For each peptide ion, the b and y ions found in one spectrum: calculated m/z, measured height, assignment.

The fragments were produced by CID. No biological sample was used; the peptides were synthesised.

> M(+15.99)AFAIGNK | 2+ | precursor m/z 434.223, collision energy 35
[
147.113(15) <y1>
219.080(53) <b2>
261.156(11) <y2>
318.177(72) <y3>
325.187(4) <y6++>
366.148(44) <b3>
437.185(2) <b4>
502.298(78) <y5>
550.269(33) <b5>
607.291(5) <b6>
649.367(100) <y6>
720.404(11) <y7>
721.334(19) <b7>
]

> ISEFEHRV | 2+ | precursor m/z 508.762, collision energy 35
[
201.123(8) <b2>
274.187(12) <y2>
330.166(4) <b3>
344.182(10) <y5++>
408.704(33) <y6++>
411.246(40) <y3>
450.222(57) <b7++>
452.220(100) <y7++>
477.234(8) <b4>
540.289(29) <y4>
606.277(3) <b5>
687.357(51) <y5>
743.336(8) <b6>
816.400(29) <y6>
903.432(18) <y7>
]

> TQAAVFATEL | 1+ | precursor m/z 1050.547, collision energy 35
[
471.256(5) <b5>
580.298(12) <y5>
618.325(10) <b6>
679.366(4) <y6>
689.362(17) <b7>
750.403(2) <y7>
790.409(25) <b8>
821.440(4) <y8>
919.452(100) <b9>
]

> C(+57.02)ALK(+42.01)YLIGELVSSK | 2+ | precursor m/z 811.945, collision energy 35
[
232.075(1) <b2>
234.145(2) <y2>
321.177(25) <y3>
345.159(19) <b3>
420.245(11) <y4>
515.265(24) <b4>
533.329(14) <y5>
545.784(1) <b9++>
602.326(1) <b10++>
639.869(2) <y11++>
662.372(19) <y6>
678.328(24) <b5>
696.411(15) <y12++>
719.393(100) <y7>
731.929(1) <y13++>
738.892(2) <b13++>
791.412(37) <b6>
832.477(40) <y8>
904.496(50) <b7>
945.562(40) <y9>
961.518(10) <b8>
1090.560(12) <b9>
1108.625(74) <y10>
1203.644(16) <b10>
1278.730(23) <y11>
1302.713(27) <b11>
1389.745(4) <b12>
1391.814(10) <y12>
1476.777(1) <b13>
]

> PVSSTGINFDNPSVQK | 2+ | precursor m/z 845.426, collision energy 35
[
275.171(4) <y2>
284.160(6) <b3>
371.193(4) <b4>
374.240(7) <y3>
461.272(5) <y4>
467.735(2) <y8++>
472.240(5) <b5>
524.757(4) <y9++>
529.262(7) <b6>
558.325(46) <y5>
581.299(2) <y10++>
609.809(3) <y11++>
642.346(19) <b7>
660.333(5) <y12++>
672.367(49) <y6>
703.849(5) <y13++>
747.365(31) <y14++>
756.389(13) <b8>
787.394(37) <y7>
796.899(7) <y15++>
903.457(11) <b9>
934.463(40) <y8>
1018.484(34) <b10>
1048.506(100) <y9>
1132.527(27) <b11>
1161.590(34) <y10>
1218.611(54) <y11>
1229.580(2) <b12>
1316.612(3) <b13>
1319.659(17) <y12>
1406.691(10) <y13>
1415.680(13) <b14>
1493.723(26) <y14>
1543.739(5) <b15>
1592.792(2) <y15>
]

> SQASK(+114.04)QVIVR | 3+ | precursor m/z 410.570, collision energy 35
[
175.119(4) <y1>
216.098(20) <b2>
243.674(2) <y4++>
274.187(13) <y2>
287.135(7) <b3>
307.703(3) <y5++>
308.656(4) <b5++>
372.685(12) <b6++>
374.167(4) <b4>
387.271(49) <y3>
422.220(18) <b7++>
428.772(7) <y6++>
472.288(18) <y7++>
478.762(3) <b8++>
486.340(31) <y4>
507.806(100) <y8++>
614.398(6) <y5>
616.305(3) <b5>
744.363(3) <b6>
843.432(1) <b7>
]

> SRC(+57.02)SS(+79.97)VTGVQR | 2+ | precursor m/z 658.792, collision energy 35
[
244.140(8) <b2>
303.178(18) <y2>
329.604(1) <b5++>
330.195(5) <y6++>
402.246(7) <y3>
404.171(3) <b3>
429.662(1) <b7++>
457.211(2) <y8++>
458.173(2) <b8++>
459.267(29) <y4>
491.203(6) <b4>
507.707(2) <b9++>
537.226(4) <y9++>
560.315(100) <y5>
571.737(3) <b10++>
615.276(12) <y10++>
757.270(6) <b6>
826.382(4) <y7>
858.318(5) <b7>
913.414(2) <y8>
915.339(4) <b8>
1014.407(14) <b9>
1073.445(2) <y9>
1142.466(10) <b10>
]

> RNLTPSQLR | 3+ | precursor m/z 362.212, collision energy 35
[
175.119(1) <y1>
243.145(96) <b4++>
271.151(6) <b2>
288.203(3) <y2>
291.672(24) <b5++>
300.677(100) <y5++>
335.188(4) <b6++>
384.235(40) <b3>
399.217(3) <b7++>
416.262(5) <y3>
455.759(2) <b8++>
464.764(3) <y8++>
485.283(60) <b4>
503.294(14) <y4>
582.336(44) <b5>
600.346(67) <y5>
]

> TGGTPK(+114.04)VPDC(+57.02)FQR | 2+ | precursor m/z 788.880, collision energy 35
[
317.146(1) <b4>
411.682(1) <y6++>
450.246(1) <y3>
582.285(1) <y8++>
610.277(11) <y4>
630.811(100) <y9++>
637.795(4) <b11++>
656.336(8) <b6>
681.335(6) <y10++>
701.825(2) <b12++>
709.846(5) <y11++>
725.304(6) <y5>
738.357(5) <y12++>
755.405(36) <b7>
822.356(74) <y6>
852.457(1) <b8>
921.425(12) <y7>
967.484(3) <b9>
1163.563(4) <y8>
1260.615(8) <y9>
1402.642(2) <b12>
]

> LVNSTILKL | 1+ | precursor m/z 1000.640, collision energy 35
[
327.203(18) <b3>
373.281(20) <y3>
414.235(10) <b4>
486.365(25) <y4>
515.282(33) <b5>
587.413(12) <y5>
628.366(98) <b6>
674.445(20) <y6>
741.451(100) <b7>
788.488(47) <y7>
869.545(49) <b8>
887.556(47) <y8>
]

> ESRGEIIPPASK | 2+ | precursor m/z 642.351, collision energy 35
[
234.145(4) <y2>
373.183(2) <b3>
402.235(8) <y4>
441.738(2) <b8++>
490.264(2) <b9++>
499.287(75) <y5>
525.783(3) <b10++>
559.247(4) <b5>
569.299(3) <b11++>
577.830(33) <y11++>
612.372(4) <y6>
672.331(8) <b6>
725.456(2) <y7>
785.415(100) <b7>
882.468(4) <b8>
911.520(2) <y9>
1050.558(10) <b10>
1137.590(5) <b11>
]

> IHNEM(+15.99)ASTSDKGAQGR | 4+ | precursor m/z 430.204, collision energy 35
[
321.139(31) <b5++>
336.169(8) <y10+++>
356.658(46) <b6++>
400.174(46) <b7++>
409.709(69) <y8++>
460.233(100) <y9++>
503.749(38) <y10++>
539.268(31) <y11++>
641.271(8) <b5>
712.308(15) <b6>
]